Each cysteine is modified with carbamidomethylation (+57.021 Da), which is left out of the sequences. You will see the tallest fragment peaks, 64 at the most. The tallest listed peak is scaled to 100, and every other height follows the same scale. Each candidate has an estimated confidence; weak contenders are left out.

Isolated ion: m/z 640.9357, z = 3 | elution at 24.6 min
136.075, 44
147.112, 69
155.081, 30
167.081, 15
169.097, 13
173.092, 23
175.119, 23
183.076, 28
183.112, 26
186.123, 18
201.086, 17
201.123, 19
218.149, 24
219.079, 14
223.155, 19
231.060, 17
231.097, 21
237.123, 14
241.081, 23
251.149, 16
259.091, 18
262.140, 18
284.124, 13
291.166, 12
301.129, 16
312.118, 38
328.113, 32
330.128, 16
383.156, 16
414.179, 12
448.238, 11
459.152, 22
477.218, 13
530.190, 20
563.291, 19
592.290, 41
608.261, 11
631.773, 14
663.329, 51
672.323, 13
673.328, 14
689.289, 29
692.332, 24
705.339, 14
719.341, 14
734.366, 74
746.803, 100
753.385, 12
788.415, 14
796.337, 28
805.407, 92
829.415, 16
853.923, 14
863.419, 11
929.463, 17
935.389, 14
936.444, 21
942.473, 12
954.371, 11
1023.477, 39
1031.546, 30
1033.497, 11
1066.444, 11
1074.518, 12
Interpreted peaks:
  147.112 y(1)
  218.149 y(2)
  788.415 y(7)
  631.773 y(11) 2+
  689.289 y(12) 2+
  746.803 y(13) 2+
  796.337 y(14) 2+
  201.086 b(2)
  330.128 b(3)
  201.123 y(2)-NH3
  183.076 b(2)-H2O
  312.118 b(3)-H2O
  173.092 a(2)
Candidates: {"EAEVDDDDDEEDRVAAK": 0.99}
Modifications: none
Molecular formula: C75H117N21O38
Calculated monoisotopic mass: 1919.7868 Da
Error: -0.8 ppm
Intensity explained: 28%
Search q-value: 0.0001
Taxon: Sparus aurata
Measured neutral mass: 1919.785 Da
Stretches of unproven order: E1-A2, D7-E10, E11-A15

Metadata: The sample derives from Sparus aurata. Sample details: material: liver; trial: overcrowding; time: 54 days. Protein digestion was performed with trypsin. Acquisition instrument: Q Exactive.